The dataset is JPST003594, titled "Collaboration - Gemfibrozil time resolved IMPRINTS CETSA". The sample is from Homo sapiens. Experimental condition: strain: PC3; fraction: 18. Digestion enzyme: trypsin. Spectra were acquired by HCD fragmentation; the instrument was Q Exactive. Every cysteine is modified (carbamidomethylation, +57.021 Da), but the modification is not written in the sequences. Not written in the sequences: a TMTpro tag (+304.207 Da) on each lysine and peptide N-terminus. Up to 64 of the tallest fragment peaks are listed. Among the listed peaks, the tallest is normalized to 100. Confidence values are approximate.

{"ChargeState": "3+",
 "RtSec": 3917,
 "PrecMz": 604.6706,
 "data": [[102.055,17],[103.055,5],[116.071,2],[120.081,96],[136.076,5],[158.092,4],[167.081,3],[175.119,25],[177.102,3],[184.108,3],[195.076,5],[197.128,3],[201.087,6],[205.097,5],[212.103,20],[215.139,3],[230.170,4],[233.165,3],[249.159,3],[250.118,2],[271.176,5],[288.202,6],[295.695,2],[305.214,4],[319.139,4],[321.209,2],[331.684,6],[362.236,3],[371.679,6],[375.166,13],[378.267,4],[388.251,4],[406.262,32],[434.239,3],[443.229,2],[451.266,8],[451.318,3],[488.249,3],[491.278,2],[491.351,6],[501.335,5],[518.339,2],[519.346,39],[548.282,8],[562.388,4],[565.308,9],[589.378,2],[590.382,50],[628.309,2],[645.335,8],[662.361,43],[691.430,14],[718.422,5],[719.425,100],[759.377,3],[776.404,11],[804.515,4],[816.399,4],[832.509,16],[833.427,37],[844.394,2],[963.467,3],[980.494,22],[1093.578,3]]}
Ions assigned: {"y1 +R": 175.119, "y2 +L": 288.202, "y3 +Y": 451.266, "y4 +N": 565.308, "y5 +P": 662.361, "y5^2+": 331.684, "y6 +N": 776.404, "y7 +G": 833.427, "y8 +F": 980.494, "y9 +I": 1093.578, "b1 +T": 406.262, "b2 +I": 519.346, "b3 +A": 590.382, "b4 +E": 719.425, "b5 +I": 832.509, "y1-17": 158.092, "y2-17": 271.176, "y3-17": 434.239, "y4-17": 548.282, "y5-17": 645.335, "y6-17": 759.377, "y7-17": 816.399, "y8-17": 963.467, "b2-18": 501.335, "a1": 378.267, "a2": 491.351, "a3": 562.388, "a4": 691.430, "a5": 804.515, "internal-FG-28": 177.102, "internal-NP-28": 184.108, "internal-AE": 201.087, "internal-FG": 205.097, "internal-NP": 212.103, "internal-FGN": 319.139, "internal-PNY": 375.166, "internal-PNYL": 488.249, "E immonium": 102.055, "F immonium": 120.081, "Y immonium": 136.076, "tag ion": 305.214}
Interpretation: TIAEIFGNPNYLR
P(correct): 99%
Formula: C77[13C]7H131N19[15N]2O23
Calculated monoisotopic mass: 1810.9902 Da
Mass error: -0.1 ppm
Backbone bonds with an ion: 12 of 12
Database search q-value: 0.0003
Source protein: 26S proteasome non-ATPase regulatory subunit 5 (PSMD5, Q16401)
Location: 468-480
Observed mass: 1810.990 Da
Order taken from the database: none